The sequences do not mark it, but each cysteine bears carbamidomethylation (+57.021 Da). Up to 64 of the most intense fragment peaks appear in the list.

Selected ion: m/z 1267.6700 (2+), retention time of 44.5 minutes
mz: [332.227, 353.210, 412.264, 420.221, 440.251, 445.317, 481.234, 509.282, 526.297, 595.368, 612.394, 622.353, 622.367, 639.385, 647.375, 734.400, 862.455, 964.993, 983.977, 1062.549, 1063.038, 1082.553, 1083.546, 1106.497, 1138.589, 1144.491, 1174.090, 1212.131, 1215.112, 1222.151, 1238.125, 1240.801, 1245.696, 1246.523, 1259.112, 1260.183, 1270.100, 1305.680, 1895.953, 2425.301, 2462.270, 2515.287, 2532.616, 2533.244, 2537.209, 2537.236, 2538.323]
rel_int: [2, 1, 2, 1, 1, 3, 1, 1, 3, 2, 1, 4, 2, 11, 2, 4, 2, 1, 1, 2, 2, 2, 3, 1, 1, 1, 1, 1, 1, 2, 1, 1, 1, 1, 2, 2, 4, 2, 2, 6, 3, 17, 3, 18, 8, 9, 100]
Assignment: IGQLNLPSSGDFTTGLAQSSDIGKK
How sure: 0.90
Also possible: none
Elemental formula: C109H180N30O39
Monoisotopic mass: 2533.3024 Da
Mass error: +9.1 ppm
Backbone bonds with an ion: 9 of 24
Protein match: Periplasmic beta-glucosidase (bglX, A0A3M7L6Z4)
Position in protein: 55-79
Protein's organism: Chryseobacterium nematophagum
Order taken from the database: I1-N5, P7-D11, T13-A17, S20-D21, G23-K25
Assigned peaks: y3 at 332.227 | y4 at 445.317 | b5 at 526.297 | b6-NH3 at 622.353 | b6 at 639.385 | y6 at 647.375 | y7 at 734.400 | y8 at 862.455 | b11 at 1082.553 | y23-NH3(2+) at 1174.090 | y13 at 1305.680 | y19 at 1895.953

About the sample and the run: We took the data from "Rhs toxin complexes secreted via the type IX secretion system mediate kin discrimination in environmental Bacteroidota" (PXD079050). The material is from Chryseobacterium nematophagum. Conditions of this sample: material: culture supernatant (secreted proteins); genotype: wild type; time: overnight culture; extract: TCA precipitation. The digestion used trypsin. The peptides were measured on timsTOF HT.